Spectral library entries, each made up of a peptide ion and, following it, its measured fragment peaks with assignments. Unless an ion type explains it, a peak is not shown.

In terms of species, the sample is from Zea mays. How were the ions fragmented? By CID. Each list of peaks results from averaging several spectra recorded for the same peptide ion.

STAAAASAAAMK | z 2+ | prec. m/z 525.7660
[214.115] 41 <int AAA>
[242.104] 84 <b3-H2O>
[260.122] 171 <b3>
[313.145] 55 <b4-H2O>
[331.156] 40 <b4>
[349.189] 211 <y3>
[420.236] 54 <y4>
[482.245] 70 <y11 2+>
[491.263] 227 <y5>
[578.289] 829 <y6>
[631.311] 39 <b8>
[649.323] 932 <y7>
[702.348] 60 <b9>
[703.360] 20 <y8-NH3>
[720.362] 854 <y8>
[755.376] 60 <b10-H2O>
[773.377] 14 <b10>
[791.396] 999 <y9>
[844.430] 80 <y10-H2O>
[862.428] 629 <y10>
[963.482] 87 <y11>
Certainty: 99%

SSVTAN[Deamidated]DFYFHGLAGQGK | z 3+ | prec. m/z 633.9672
[256.124] 97 <b3-H2O>
[357.170] 63 <b4-H2O>
[375.179] 93 <b4>
[389.207] 72 <y4>
[428.207] 60 <b5-H2O>
[460.243] 82 <y5>
[612.802] 116 <y11 2+>
[627.954] 97 <precursor-H2O 3+>
[630.346] 231 <y7>
[670.314] 139 <y12 2+>
[727.828] 478 <y13 2+>
[763.346] 607 <y14 2+>
[767.405] 238 <y8>
[804.864] 103 <y15-H2O 2+>
[813.869] 999 <y15 2+>
[863.403] 218 <y16 2+>
[914.471] 184 <y9>
[1077.532] 87 <y10>
Certainty: 99%

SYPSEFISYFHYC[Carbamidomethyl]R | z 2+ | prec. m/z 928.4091
[217.076] 24 <int SE>
[335.146] 39 <y2>
[461.197] 103 <int PSEF>
[498.206] 50 <y3>
[536.226] 36 <a5>
[546.216] 53 <b5-H2O>
[564.227] 25 <b5>
[574.284] 26 <int PSEFI>
[635.263] 158 <y4>
[646.789] 41 <y9 2+>
[693.286] 74 <b6-H2O>
[782.329] 166 <y5>
[794.339] 45 <y12-H2O 2+>
[803.352] 999 <y12 2+>
[919.398] 20 <precursor-H2O 2+>
[945.388] 128 <y6>
[1032.423] 297 <y7>
[1074.463] 28 <b9>
[1145.505] 59 <y8>
[1292.581] 66 <y9>
[1358.587] 35 <b11>
Certainty: 99%

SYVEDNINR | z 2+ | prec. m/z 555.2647
[223.102] 264 <a2>
[229.112] 28 <int VE>
[251.097] 131 <b2>
[380.676] 23 <y6 2+>
[402.237] 25 <y3>
[458.181] 18 <int VEDN>
[499.252] 30 <y4-NH3>
[516.280] 271 <y4>
[594.229] 21 <b5>
[614.277] 68 <y5-NH3>
[631.305] 394 <y5>
[742.336] 139 <y6-H2O>
[743.326] 106 <y6-NH3>
[760.348] 999 <y6>
[841.399] 44 <y7-H2O>
[842.392] 41 <y7-NH3>
[859.412] 861 <y7>
[1022.475] 28 <y8>
Certainty: 99%